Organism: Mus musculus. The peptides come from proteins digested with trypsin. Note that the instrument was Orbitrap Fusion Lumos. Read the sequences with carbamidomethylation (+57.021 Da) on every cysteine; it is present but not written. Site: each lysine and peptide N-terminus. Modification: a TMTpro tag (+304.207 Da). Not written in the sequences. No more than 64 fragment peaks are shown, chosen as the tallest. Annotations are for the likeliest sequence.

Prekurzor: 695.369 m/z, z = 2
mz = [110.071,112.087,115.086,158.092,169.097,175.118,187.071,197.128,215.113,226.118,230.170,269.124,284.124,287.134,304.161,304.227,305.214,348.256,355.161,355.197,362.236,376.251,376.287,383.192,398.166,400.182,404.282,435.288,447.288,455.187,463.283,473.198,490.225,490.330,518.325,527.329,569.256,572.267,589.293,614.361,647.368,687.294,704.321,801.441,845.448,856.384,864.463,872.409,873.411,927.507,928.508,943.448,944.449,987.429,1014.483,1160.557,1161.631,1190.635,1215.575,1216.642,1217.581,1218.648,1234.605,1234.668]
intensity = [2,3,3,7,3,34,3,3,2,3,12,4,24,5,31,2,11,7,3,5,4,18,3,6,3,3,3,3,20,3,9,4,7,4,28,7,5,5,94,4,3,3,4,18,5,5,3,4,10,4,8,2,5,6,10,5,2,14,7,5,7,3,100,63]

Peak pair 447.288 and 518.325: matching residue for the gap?
Here the gap is 71.037, a match for alanine (A) with its residue mass of 71.037.

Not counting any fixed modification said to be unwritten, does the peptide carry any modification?
Nope.

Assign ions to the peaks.
y1: 175.118
y2: 304.161
y4: 490.225
y5: 589.293
y6: 704.321
y8: 872.409
y9: 943.448
y10: 1014.483
b1: 376.251
b2: 447.288
b3: 518.325
b6: 801.441
y1-NH3: 158.092
y2-NH3: 287.134
y4-NH3: 473.198
y5-NH3: 572.267
y6-NH3: 687.294
a1: 348.256
a3: 490.330
internal-AP: 169.097
internal-AD: 187.071
internal-PAD: 284.124
internal-APAD: 355.161
internal-PADV: 383.192
internal-PADVGE: 569.256
imm R-NH3: 112.087
whole tag: 305.214

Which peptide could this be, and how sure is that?
AAAPADVGEER
Probability: 0.99
Alternative assignments: none in contention

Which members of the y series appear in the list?
y1, y2, y4, y5, y6, y8, y9 and y10.

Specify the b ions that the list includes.
b1, b2, b3 and b6.